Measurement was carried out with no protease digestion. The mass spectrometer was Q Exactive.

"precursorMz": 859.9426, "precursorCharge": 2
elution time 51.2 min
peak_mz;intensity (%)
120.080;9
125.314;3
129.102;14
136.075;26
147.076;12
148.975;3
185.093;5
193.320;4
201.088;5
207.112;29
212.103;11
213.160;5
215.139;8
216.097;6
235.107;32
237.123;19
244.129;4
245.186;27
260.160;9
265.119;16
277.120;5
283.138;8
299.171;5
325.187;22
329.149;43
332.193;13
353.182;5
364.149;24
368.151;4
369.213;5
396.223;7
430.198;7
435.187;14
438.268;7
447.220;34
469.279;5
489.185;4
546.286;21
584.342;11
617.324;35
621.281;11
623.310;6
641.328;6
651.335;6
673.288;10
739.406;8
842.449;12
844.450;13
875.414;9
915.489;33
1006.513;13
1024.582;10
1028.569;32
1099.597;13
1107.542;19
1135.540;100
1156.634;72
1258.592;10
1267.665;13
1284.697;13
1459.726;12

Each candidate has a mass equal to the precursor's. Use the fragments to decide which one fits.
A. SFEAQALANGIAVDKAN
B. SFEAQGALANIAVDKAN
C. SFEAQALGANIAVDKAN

B
b and y ions that find a matching peak: 9 for A, 14 for B and 12 for C.

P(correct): 0.99
Annotation:
1156.634 y12+
617.324 y6+
447.220 y4+
915.489 y9+
235.107 b2+
1028.569 y10+
207.112 a2+
364.149 b3+
546.286 y5+
435.187 b4+
1099.597 y11+
844.450 y8+
1284.697 y13+
1267.665 y13-NH3+
332.193 y3+
673.288 b7-H2O+
875.414 b9+
120.080 F immonium
430.198 y4-NH3+
277.120 int. FE
299.171 int. LAN
201.088 int. EA
244.129 int. DK